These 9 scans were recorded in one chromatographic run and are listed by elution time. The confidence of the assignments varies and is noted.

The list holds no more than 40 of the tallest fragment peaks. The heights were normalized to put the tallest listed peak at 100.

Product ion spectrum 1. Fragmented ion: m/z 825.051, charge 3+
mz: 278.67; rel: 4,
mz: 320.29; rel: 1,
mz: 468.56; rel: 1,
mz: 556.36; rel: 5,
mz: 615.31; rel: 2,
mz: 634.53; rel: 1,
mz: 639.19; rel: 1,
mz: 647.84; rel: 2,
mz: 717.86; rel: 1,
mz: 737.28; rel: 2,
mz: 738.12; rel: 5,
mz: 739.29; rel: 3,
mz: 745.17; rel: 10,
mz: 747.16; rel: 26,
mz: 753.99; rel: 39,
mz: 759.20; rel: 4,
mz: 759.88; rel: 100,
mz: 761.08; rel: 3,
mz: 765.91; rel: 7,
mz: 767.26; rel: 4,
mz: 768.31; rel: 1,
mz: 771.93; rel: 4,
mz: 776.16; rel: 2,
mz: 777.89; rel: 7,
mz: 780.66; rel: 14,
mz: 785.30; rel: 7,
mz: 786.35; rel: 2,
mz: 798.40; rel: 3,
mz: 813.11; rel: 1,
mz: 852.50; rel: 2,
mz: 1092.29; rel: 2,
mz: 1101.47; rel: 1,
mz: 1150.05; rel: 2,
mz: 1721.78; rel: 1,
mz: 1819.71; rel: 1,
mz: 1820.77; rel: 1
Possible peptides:
1. [TMT6plex]-QGSITS[Phospho]PQANEQSVT[Phospho]PQRR - likely
2. [TMT6plex]-QGSIT[Phospho]SPQANEQSVT[Phospho]PQRR - long shot
3. [TMT6plex]-QGS[Phospho]ITSPQANEQSVT[Phospho]PQRR - long shot
Too few site-determining ions to place the modification firmly.
Assignments for the first candidate: 278.67 is y4^2+, 556.36 is y4, 615.31 is b4, 737.28 is y5, 747.16 is y12^2+ or y13-H3PO4^2+, 785.30 is b6-H3PO4, 786.35 is b6-H3PO4 M+1, 1150.05 is b18^2+, 1819.71 is b15-H3PO4, 1820.77 is b15-H3PO4 M+1

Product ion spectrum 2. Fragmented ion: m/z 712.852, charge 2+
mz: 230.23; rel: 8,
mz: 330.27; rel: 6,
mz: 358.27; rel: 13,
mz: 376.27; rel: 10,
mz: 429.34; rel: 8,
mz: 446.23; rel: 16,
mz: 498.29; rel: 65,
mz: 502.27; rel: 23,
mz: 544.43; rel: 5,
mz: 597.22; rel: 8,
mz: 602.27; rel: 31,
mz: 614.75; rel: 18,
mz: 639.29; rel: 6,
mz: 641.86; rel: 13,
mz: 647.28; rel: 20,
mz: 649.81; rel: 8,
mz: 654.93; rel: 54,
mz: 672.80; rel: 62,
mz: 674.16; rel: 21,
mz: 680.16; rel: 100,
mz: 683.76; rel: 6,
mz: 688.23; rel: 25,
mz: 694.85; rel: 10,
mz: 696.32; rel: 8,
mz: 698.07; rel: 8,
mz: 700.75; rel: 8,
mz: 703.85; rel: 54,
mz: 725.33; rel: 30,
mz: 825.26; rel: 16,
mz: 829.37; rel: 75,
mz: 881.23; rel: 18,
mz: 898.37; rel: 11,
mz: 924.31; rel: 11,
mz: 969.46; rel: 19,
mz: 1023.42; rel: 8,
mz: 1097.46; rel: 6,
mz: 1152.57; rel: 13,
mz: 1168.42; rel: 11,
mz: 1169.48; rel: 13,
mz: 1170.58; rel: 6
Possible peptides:
1. [TMT6plex]-QAS[Phospho]PTEVVER - near certain
Assignments: 330.27 is a1, 358.27 is b1, 429.34 is b2, 498.29 is b3-H3PO4, 502.27 is y4, 696.32 is b5-H3PO4, 703.85 is precursor-H2O^2+, 825.26 is b6-H3PO4, 829.37 is y7, 898.37 is y8-H3PO4, 924.31 is b7-H3PO4, 969.46 is y9-H3PO4, 1023.42 is b8-H3PO4, 1152.57 is b9-H3PO4

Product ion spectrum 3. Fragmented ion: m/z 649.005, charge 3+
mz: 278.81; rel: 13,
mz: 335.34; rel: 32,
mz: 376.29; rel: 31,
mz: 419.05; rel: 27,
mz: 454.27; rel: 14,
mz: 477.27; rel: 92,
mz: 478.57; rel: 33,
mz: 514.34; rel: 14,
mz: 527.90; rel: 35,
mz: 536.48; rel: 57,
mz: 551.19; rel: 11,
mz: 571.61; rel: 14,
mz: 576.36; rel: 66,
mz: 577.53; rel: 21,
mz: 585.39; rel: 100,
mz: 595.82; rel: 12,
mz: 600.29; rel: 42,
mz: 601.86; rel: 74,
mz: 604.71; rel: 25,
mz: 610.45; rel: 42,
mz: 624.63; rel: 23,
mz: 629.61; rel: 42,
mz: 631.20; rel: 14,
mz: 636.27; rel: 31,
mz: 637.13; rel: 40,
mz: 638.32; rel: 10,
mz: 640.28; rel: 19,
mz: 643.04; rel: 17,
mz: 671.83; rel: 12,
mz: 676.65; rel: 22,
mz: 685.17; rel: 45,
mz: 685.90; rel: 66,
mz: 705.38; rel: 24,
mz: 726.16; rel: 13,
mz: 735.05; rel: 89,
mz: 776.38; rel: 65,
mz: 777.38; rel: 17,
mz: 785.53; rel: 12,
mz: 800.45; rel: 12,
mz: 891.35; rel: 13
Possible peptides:
1. [TMT6plex]-RTS[Phospho]LSAEDAEVTK[TMT6plex] - likely
2. [TMT6plex]-RT[Phospho]SLSAEDAEVTK[TMT6plex] - long shot
Too few site-determining ions to place the modification firmly.
Assignments for the first candidate: 278.81 is b3-H3PO4^2+, 335.34 is b4-H3PO4^2+, 376.29 is y1, 454.27 is b6-H2O^2+, 477.27 is y2, 527.90 is b7^2+, 536.48 is b8-H3PO4^2+, 576.36 is y3, 577.53 is y3 M+1, 585.39 is b8^2+, 636.27 is b10-H3PO4^2+ or b3-H2O, 643.04 is precursor-H2O^3+, 685.17 is b10^2+, 705.38 is y4, 735.05 is b11^2+, 776.38 is y5, 777.38 is y5 M+1, 785.53 is b12^2+, 891.35 is y6

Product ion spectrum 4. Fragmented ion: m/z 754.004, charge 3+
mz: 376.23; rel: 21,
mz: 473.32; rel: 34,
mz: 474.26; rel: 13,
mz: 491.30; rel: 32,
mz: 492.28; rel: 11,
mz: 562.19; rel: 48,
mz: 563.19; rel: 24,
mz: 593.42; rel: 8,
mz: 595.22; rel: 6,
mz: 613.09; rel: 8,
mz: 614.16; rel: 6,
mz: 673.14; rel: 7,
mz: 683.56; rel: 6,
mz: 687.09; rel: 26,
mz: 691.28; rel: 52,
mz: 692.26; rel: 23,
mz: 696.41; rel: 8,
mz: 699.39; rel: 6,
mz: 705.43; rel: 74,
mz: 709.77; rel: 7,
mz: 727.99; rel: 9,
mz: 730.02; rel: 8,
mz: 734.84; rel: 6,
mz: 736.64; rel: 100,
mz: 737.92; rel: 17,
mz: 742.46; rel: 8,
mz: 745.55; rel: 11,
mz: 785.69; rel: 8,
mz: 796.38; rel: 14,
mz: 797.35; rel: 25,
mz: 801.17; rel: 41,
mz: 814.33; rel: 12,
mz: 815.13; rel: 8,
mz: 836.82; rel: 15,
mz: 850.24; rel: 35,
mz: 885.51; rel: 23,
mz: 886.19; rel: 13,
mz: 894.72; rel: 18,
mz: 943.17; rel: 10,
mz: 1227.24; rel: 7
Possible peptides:
1. [TMT6plex]-DQPPFGDS[Phospho]DDSVEADK[TMT6plex] - likely
2. [TMT6plex]-DQPPFGDSDDS[Phospho]VEADK[TMT6plex] - long shot
Too few site-determining ions to place the modification firmly.
Assignments for the first candidate: 376.23 is y1, 473.32 is b2, 491.30 is y2, 492.28 is y2 M+1, 562.19 is y3, 691.28 is y4, 736.64 is b12-H3PO4^2+, 785.69 is b12^2+, 796.38 is b5-H2O, 797.35 is y12^2+ or b5-NH3, 801.17 is b13-H3PO4^2+, 814.33 is b5, 836.82 is y13-H2O^2+ or b14-H3PO4^2+, 850.24 is b13^2+, 885.51 is b14^2+ or y14-H2O^2+, 894.72 is y14^2+, 943.17 is b15^2+

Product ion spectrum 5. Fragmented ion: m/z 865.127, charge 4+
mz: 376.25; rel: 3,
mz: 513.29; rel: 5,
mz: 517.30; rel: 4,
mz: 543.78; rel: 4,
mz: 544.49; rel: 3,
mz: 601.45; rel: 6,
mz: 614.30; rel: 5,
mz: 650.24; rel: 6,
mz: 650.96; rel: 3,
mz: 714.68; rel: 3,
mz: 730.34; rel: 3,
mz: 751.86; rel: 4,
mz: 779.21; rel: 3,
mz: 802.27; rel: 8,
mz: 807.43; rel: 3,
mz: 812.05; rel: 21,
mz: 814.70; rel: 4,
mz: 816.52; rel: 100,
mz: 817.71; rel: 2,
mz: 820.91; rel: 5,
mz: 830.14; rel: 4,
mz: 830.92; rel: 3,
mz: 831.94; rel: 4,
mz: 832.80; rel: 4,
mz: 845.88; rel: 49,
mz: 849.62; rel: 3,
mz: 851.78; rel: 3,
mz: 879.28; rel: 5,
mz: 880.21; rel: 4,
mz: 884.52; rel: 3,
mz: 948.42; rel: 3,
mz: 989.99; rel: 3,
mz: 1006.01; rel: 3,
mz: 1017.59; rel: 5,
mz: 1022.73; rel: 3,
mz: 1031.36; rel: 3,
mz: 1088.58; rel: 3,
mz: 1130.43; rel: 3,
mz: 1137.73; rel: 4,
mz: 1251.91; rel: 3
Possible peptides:
1. [TMT6plex]-DGDEK[TMT6plex]T[Phospho]DEEAEGPYS[Phospho]DNEMLTHK[TMT6plex] - likely
2. [TMT6plex]-DGDEK[TMT6plex]T[Phospho]DEEAEGPYSDNEMLT[Phospho]HK[TMT6plex] - long shot
3. [TMT6plex]-DGDEK[TMT6plex]T[Phospho]DEEAEGPY[Phospho]SDNEMLTHK[TMT6plex] - long shot
Too few site-determining ions to place the modification firmly.
Assignments for the first candidate: 376.25 is y1, 513.29 is y2, 517.30 is b3, 543.78 is b6-H3PO4^2+, 601.45 is b7-H3PO4^2+, 614.30 is y3, 650.24 is b7^2+, 730.34 is b9-H3PO4^2+, 802.27 is y12-H3PO4^2+, 879.28 is b11^2+, 1088.58 is y17-H3PO4^2+, 1137.73 is y17^2+

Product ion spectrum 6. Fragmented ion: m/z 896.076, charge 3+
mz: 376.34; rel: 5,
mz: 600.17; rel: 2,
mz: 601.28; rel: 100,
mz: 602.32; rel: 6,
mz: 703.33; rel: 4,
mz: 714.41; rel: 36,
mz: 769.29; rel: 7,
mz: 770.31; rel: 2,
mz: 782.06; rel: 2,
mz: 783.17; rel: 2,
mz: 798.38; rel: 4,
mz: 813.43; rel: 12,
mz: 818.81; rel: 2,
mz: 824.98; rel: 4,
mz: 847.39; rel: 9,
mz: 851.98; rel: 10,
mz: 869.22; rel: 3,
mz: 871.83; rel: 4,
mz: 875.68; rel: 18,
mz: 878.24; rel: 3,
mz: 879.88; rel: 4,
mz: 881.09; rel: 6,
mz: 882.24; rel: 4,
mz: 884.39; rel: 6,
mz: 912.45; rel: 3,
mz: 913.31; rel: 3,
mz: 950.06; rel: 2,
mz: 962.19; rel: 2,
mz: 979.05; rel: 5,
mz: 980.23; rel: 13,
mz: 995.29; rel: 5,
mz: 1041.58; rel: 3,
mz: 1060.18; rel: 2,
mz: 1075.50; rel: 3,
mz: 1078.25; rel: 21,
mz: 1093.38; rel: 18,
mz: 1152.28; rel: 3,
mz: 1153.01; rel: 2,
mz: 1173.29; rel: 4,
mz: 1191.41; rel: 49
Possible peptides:
1. [TMT6plex]-DVATS[Phospho]PISPTENNTT[Phospho]PPDALTR - long shot
2. [TMT6plex]-DVATSPIS[Phospho]PTENNTT[Phospho]PPDALTR - long shot
Too few site-determining ions to place the modification firmly.
Assignments for the first candidate: 783.17 is b5, 798.38 is y15-H3PO4^2+, 847.39 is y15^2+

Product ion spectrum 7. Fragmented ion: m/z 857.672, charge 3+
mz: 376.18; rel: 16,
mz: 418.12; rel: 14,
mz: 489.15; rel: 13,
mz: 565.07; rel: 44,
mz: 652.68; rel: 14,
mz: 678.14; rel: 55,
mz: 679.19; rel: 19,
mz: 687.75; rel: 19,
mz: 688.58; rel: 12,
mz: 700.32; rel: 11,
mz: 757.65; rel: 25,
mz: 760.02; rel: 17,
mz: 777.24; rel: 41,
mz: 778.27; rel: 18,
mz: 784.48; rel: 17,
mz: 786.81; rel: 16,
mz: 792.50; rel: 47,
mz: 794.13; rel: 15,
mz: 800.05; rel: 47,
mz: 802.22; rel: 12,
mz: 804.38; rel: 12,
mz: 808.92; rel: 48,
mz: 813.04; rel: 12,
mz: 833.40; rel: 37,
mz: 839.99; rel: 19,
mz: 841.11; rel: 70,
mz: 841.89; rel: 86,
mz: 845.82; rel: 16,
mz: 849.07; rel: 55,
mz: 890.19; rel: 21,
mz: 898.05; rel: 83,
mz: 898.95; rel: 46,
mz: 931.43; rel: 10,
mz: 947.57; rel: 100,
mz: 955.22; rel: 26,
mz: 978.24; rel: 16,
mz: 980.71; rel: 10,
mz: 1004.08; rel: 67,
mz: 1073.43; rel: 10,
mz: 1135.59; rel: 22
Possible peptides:
1. [Acetyl]-MEDFIVIS[Phospho]DDS[Phospho]GSESSGGARPGR - long shot
2. [Acetyl]-MEDFIVIS[Phospho]DDSGSESS[Phospho]GGARPGR - long shot
3. [Acetyl]-MEDFIVIS[Phospho]DDSGS[Phospho]ESSGGARPGR - long shot
4. [Acetyl]-MEDFIVIS[Phospho]DDSGSES[Phospho]SGGARPGR - long shot
Too few site-determining ions to place the modification firmly.
Assignments for the first candidate: 418.12 is b3, 565.07 is b4, 678.14 is b5, 679.19 is b5 M+1, 700.32 is y14^2+, 757.65 is y15^2+, 777.24 is b6, 778.27 is b6 M+1, 792.50 is y16-H3PO4^2+, 800.05 is y22^3+ or b13^2+, 841.11 is y16^2+, 890.19 is b7, 898.05 is y17^2+, 947.57 is y18^2+, 1004.08 is y19^2+

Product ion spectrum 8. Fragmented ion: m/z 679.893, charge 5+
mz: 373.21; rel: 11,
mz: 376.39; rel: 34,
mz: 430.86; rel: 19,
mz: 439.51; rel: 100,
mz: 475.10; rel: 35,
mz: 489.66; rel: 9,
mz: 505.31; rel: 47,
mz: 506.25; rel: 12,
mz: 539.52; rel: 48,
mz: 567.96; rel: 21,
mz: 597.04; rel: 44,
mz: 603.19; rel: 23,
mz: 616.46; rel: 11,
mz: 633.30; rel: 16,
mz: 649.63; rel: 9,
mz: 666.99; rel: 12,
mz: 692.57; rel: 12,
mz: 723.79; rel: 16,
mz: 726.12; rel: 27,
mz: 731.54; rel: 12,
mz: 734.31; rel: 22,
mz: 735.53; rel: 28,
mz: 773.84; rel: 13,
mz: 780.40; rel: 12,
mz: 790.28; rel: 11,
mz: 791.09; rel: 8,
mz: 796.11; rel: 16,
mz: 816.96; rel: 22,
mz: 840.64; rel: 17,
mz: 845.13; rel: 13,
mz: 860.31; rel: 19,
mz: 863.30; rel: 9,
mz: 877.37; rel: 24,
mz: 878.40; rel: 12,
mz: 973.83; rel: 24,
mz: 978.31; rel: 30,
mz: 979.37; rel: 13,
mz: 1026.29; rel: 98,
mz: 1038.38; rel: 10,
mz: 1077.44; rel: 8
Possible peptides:
1. [TMT6plex]-EMLMEDVGS[Phospho]EEEQEEEDEAPFQEK[TMT6plex] - near certain
Assignments: 376.39 is y1, 439.51 is y5^2+, 475.10 is y6^2+, 505.31 is y2, 506.25 is y2 M+1, 539.52 is y7^2+ or b7^2+, 597.04 is y8^2+, 603.19 is b3, 633.30 is y3, 734.31 is b4, 780.40 is y4, 790.28 is y11^2+, 796.11 is b12-H3PO4^2+, 860.31 is y5-NH3 or b13-H3PO4^2+, 863.30 is b5, 877.37 is y5, 878.40 is y5 M+1, 978.31 is b6, 979.37 is b6 M+1, 1077.44 is y7 or b7

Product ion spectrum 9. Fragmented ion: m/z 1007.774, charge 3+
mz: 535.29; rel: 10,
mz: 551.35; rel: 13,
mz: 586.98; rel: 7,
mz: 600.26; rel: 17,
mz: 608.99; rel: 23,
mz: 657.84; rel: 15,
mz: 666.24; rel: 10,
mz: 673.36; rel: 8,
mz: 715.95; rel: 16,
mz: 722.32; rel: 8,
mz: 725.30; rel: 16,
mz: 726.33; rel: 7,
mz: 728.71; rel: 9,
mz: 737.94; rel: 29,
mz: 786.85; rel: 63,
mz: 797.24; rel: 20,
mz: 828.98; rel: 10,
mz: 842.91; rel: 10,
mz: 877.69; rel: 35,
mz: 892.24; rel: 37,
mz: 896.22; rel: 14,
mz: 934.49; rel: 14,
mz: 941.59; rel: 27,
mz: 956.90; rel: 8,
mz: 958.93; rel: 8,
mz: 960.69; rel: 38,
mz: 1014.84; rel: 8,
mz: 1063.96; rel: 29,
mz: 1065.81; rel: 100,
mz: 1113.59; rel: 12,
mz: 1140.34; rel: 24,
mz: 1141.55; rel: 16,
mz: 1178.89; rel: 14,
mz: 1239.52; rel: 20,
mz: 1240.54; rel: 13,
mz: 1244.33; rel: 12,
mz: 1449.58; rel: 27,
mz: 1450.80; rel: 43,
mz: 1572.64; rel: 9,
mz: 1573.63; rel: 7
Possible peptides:
1. [TMT6plex]-RGTS[Phospho]LMEDDEEPIVEDVMMSSEGR - likely
2. [TMT6plex]-RGT[Phospho]SLMEDDEEPIVEDVMMSSEGR - long shot
Too few site-determining ions to place the modification firmly.
Assignments for the first candidate: 535.29 is y5, 551.35 is b8-H3PO4^2+, 600.26 is b8^2+, 608.99 is b9-H3PO4^2+, 657.84 is b9^2+, 666.24 is y6, 673.36 is b10-H3PO4^2+, 722.32 is b10^2+, 725.30 is y13^2+, 737.94 is b11-H3PO4^2+, 786.85 is b11^2+ or b12-H3PO4^2+, 797.24 is y7, 842.91 is b13-H3PO4^2+, 892.24 is b13^2+ or b14-H3PO4^2+, 896.22 is y8, 941.59 is b14^2+, 956.90 is b15-H3PO4^2+, 1014.84 is b16-H3PO4^2+, 1063.96 is b17-H3PO4^2+ or b16^2+, 1140.34 is y10, 1178.89 is b18^2+, 1239.52 is y11 or y21^2+, 1244.33 is b19^2+, 1449.58 is y13, 1572.64 is b11, 1573.63 is b11 M+1

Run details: Source species: Homo sapiens. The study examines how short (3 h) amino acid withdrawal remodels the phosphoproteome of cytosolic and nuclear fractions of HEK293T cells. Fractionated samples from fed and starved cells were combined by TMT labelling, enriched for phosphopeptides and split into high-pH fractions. The sample: strain: HEK293T; material: cells; extract: phosphopeptide enrichment (Fe-NTA); fraction: 2. Enzyme: trypsin. For these measurements the instrument was Orbitrap Fusion Lumos and fragmentation was done by CID. Expect fragment mass errors of up to 0.5 m/z.